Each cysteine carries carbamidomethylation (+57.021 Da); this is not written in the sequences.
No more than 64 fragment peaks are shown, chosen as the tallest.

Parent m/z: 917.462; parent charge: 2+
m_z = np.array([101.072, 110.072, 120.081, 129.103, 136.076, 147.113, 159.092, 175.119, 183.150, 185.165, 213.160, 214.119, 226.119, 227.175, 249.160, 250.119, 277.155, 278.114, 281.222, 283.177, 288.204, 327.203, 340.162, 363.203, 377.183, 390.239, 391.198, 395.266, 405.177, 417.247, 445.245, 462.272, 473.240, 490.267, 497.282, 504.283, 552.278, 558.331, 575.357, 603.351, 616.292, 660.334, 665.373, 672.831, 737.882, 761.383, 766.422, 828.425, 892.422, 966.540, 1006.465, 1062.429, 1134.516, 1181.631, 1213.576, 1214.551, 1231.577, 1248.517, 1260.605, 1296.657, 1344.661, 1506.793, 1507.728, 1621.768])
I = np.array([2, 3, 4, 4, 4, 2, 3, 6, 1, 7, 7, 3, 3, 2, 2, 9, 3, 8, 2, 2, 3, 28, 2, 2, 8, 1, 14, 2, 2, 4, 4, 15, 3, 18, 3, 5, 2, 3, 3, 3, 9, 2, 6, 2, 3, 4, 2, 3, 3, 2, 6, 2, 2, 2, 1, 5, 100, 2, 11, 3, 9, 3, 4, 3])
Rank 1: IVNYLPQNMTQDELR (confidence 0.99)
Modified residues: none
Molecular formula: C79H128N22O26S
Backbone bonds with an ion: 12 of 14
Assignments: y10 1231.577, b3 327.203, b4 490.267, a4 462.272, int NYL 391.198, y11 1344.661, int NY-CO 250.119, y10++ 616.292, int NY 278.114, int VNY 377.183, a2 185.165, b2 213.160, y8 1006.465, y1 175.119, y10-NH3 1214.551, y3 417.247, y6 761.383, Y immonium 136.076, y12 1507.728, int VN 214.119, y2 288.204, b4-NH3 473.240, a5 575.357, y7 892.422, b5 603.351, int PQ 226.119, int YL 277.155, y13 1621.768, y9 1134.516, y11++ 672.831, int PQN 340.162, int YL-CO 249.160, Q immonium 101.072, y5 660.334, y10-H2O 1213.576

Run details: The sample was sourced from Homo sapiens. Conditions of this sample: material: bladder tissue; method: LC-MS/MS, Q Exactive HF. Method used for fragmentation: HCD.